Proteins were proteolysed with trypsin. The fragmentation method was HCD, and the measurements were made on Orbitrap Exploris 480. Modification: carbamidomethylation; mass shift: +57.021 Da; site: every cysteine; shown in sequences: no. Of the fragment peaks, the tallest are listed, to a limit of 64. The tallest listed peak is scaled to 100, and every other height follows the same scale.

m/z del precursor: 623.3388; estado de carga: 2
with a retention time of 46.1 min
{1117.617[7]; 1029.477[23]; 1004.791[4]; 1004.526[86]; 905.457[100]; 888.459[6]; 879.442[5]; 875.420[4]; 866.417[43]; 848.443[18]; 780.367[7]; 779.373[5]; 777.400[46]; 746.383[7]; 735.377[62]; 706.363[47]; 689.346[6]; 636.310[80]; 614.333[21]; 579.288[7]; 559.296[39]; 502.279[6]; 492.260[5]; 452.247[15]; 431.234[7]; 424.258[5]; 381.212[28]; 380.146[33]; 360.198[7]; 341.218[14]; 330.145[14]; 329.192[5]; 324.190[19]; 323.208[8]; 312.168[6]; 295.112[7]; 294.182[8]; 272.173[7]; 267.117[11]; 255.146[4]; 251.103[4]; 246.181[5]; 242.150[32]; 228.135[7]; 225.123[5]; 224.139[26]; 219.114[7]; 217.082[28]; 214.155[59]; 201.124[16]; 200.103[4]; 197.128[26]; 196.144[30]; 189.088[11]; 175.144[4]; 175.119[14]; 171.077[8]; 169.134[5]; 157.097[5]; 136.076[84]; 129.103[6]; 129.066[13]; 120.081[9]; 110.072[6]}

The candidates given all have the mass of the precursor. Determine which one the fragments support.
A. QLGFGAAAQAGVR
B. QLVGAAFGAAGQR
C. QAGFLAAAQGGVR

Answer B: QLVGAAFGAAGQR.

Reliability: almost certain, 99%
Explained peaks:
175.12 → y1 +R
360.20 → y3 +GQ
431.23 → y4 +A
559.30 → y6 +GA
706.36 → y7 +F
777.40 → y8 +A
848.44 → y9 +A
905.46 → y10 +G
1004.53 → y11 +V
1117.62 → y12 +L
242.15 → b2 +QL
341.22 → b3 +V
224.14 → b2-H2O
225.12 → b2-NH3
323.21 → b3-H2O
324.19 → b3-NH3
381.21 → b4-NH3
452.25 → b5-NH3
214.16 → a2
614.33 → prec-H2O(2+)
129.07 → int(GA)
129.10 → int(VG-CO)
157.10 → int(VG)
200.10 → int(GAA)
219.11 → int(AF)
228.14 → int(VGA)
120.08 → immonium F